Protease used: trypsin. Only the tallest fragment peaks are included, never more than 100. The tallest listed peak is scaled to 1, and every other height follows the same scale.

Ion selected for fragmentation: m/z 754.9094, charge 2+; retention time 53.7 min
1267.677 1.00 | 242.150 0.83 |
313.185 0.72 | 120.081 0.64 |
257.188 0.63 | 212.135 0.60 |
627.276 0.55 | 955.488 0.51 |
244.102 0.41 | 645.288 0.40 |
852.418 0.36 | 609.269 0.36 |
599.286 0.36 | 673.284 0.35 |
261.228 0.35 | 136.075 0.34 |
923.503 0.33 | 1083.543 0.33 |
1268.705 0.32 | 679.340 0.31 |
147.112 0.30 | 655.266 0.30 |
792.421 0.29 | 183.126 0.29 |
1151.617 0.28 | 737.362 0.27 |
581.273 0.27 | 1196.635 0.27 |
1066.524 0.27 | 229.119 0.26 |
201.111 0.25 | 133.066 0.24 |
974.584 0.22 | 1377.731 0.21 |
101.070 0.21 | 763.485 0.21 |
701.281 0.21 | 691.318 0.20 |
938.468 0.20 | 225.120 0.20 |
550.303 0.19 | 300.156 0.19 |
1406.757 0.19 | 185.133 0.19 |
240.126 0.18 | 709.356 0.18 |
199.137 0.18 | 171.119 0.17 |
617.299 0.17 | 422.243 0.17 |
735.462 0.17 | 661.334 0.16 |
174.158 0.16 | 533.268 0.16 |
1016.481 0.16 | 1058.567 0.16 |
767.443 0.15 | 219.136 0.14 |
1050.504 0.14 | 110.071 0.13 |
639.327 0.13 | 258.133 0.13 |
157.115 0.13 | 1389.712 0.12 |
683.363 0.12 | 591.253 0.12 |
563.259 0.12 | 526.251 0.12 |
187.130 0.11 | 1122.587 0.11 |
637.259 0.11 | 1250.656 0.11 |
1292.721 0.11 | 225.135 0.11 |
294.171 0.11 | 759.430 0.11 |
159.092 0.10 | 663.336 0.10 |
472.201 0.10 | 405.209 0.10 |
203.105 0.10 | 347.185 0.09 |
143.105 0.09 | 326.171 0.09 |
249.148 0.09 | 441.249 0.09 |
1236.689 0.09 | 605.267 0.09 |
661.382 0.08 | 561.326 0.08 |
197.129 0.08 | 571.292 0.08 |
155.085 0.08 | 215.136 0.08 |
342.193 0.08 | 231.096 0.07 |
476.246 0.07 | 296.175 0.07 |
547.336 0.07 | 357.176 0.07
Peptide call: IQALQYLEQFQK (0.99)
Modifications: none
Molecular formula: C70H109N17O20
Theoretical neutral mass: 1507.8035 Da
Mass error: +0.5 ppm
Backbone bonds with an ion: 9 of 11
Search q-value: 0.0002
Observed mass: 1507.804 Da
Explained peaks:
  147.112 y1
  422.243 y3
  550.303 y4
  679.340 y5
  792.421 y6
  955.488 y7
  1083.543 y8
  1196.635 y9
  1267.677 y10
  242.150 b2
  313.185 b3
  405.209 y3-NH3
  533.268 y4-NH3
  661.334 y5-H2O
  938.468 y7-NH3
  1066.524 y8-NH3
  1250.656 y10-NH3
  1377.731 y11-H2O
  225.120 b2-NH3
  441.249 int QALQ
  476.246 int ALQY
  101.070 Imm-Q
  120.081 Imm-F
  136.075 Imm-Y